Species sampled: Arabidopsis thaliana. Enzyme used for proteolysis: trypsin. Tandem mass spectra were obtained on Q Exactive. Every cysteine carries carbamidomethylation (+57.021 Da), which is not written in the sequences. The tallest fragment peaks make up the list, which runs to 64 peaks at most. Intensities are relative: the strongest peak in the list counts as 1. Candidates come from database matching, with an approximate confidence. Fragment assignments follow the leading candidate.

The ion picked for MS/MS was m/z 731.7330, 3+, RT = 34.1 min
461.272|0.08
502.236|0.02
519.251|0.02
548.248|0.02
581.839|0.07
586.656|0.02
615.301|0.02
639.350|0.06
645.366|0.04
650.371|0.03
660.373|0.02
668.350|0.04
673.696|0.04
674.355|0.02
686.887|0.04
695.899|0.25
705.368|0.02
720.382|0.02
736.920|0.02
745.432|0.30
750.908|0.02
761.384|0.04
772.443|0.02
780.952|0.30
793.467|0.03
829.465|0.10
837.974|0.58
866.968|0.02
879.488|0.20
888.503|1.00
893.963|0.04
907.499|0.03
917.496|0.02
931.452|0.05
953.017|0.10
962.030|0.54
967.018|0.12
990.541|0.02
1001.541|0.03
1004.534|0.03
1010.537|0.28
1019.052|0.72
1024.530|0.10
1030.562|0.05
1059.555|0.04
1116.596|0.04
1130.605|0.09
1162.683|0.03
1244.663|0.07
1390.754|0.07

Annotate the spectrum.
461.272 y4 | 793.467 y7 | 907.499 y8 | 1162.683 y10 | 581.839 y10++ | 639.350 y11++ | 1390.754 y12 | 695.899 y12++ | 745.432 y13++ | 780.952 y14++ | 837.974 y15++ | 888.503 y16++ | 962.030 y17++ | 1019.052 y18++ | 519.251 b5 | 866.968 b16++ | 686.887 y12-H2O++ | 736.920 y13-NH3++ | 772.443 y14-NH3++ | 829.465 y15-NH3++ | 879.488 y16-H2O++ | 953.017 y17-H2O++ | 1010.537 y18-NH3++ | 502.236 b5-NH3 | 615.301 b6-H2O

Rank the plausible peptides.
{"GVNFTNAVIDRVNFGKSNLK": 0.99}

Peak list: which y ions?
y4, y7, y8, y10, y11, y12, y13, y14, y15, y16, y17 and y18.